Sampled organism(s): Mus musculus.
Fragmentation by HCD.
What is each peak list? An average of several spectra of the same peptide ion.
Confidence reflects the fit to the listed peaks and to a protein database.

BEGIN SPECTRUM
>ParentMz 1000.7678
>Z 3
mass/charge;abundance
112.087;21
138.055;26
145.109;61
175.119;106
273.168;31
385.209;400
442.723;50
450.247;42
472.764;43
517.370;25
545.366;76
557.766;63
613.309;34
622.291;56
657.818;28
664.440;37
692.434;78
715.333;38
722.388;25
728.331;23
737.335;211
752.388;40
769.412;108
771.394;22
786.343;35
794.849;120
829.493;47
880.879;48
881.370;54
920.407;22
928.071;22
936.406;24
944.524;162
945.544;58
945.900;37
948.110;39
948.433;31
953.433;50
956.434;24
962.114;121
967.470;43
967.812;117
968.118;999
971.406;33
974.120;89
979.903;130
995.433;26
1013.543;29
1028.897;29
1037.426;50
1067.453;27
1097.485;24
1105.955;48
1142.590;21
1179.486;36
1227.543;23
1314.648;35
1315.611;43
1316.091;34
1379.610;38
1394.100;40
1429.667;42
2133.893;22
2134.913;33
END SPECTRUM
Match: (itraq4)-QK(itraq4)FHDS(ph)EGDDTEETEDYRQFR - 0.99
Modified residues: an iTRAQ 4-plex tag on the N-terminus, an iTRAQ 4-plex tag on K2 and phosphorylation on S6; Elemental formula: C118[13C]6H183N34[15N]2O49P; Intensity explained: 75%; Cleavages seen: 14 of 20; Organism: Mus musculus; Order not fixed by the main ion series: S6-E7, G8-D9, T11-E12, T14-E15, Y17-R18, Q19-F20
Peak assignments: {"112.087": "imm R-NH3", "145.109": "whole tag", "175.119": "y1", "273.168": "b1", "385.209": "y5++", "442.723": "y6++", "450.247": "y3", "472.764": "b5++", "517.370": "a2", "545.366": "b2", "557.766": "y8++", "622.291": "y9++", "657.818": "b9-H3PO4++", "664.440": "a3", "692.434": "b3", "715.333": "b10-H3PO4++", "728.331": "y11-H2O++", "737.335": "y11++", "752.388": "y5-NH3", "769.412": "y5", "786.343": "y12-NH3++", "794.849": "y12++", "829.493": "b4", "880.879": "y14++", "881.370": "y14++ isotope", "944.524": "b5", "968.118": "p-H3PO4+++", "979.903": "y16-H3PO4++", "1013.543": "b6-H3PO4", "1028.897": "y16++", "1037.426": "y17-H3PO4++", "1067.453": "b16-H3PO4++", "1105.955": "y18-H3PO4++", "1142.590": "b7-H3PO4", "1179.486": "y19-H3PO4++", "1429.667": "b10-H3PO4"}